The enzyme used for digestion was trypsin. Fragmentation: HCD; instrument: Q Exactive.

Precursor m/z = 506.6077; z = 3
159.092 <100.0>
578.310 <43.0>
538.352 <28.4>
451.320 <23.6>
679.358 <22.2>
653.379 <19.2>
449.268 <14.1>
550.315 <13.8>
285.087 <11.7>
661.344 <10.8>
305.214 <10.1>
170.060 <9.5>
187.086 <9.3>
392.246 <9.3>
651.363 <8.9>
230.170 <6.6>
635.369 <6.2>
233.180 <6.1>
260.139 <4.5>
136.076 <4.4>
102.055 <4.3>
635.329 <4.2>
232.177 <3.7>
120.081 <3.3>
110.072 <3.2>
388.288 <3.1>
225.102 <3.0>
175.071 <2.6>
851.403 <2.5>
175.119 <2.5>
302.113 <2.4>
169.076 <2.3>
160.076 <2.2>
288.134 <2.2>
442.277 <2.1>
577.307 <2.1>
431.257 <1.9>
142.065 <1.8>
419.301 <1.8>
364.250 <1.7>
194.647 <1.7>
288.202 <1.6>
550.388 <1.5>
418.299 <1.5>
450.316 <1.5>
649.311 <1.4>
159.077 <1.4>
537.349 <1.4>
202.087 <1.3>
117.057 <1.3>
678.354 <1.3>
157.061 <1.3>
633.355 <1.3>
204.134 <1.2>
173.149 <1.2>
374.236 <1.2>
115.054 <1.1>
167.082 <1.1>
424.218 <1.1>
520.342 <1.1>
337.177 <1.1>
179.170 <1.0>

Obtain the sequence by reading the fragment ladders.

Precursor at m/z 506.6077 and 3+, hence neutral mass 1516.801 Da.

y series, read from the C-terminus, starting from water plus a proton (19.018):
y1 451.320: +432.302 = K(+304.21)
y2 538.352: +87.032 = S
y3 653.379: +115.027 = D
MH+ exceeds the last y ion by 864.43, corresponding to a gap (residues unknown)

b series from the N-terminal end, starting value H+ (1.007):
b1 392.246: +391.239 = S with the terminal +304.21
b2 449.268: +57.022 = G
b3 578.310: +129.042 = E
b4 679.358: +101.048 = T

Given the precursor mass, the b ion at 679.358 and the y ion at 653.379 break bonds that are 186.08 apart: W

Calculated mass 1516.802 Da; matched peptide [TMTpro]-SGETWDSK[TMTpro].

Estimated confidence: 99%
Fragment matches:
- imm(W), 159.092
- b3+, 578.310
- y2+, 538.352
- y1+, 451.320
- b4+, 679.358
- y3+, 653.379
- b2+, 449.268
- a3+, 550.315
- b4-H2O+, 661.344
- tag ion, 305.214
- b1+, 392.246
- a4+, 651.363
- y3-H2O+, 635.369
- int. TW-CO, 260.139
- imm(E), 102.055
- int. WD, 302.113
- int. TW, 288.134
- b2-H2O+, 431.257
- a1+, 364.250
- y2-H2O+, 520.342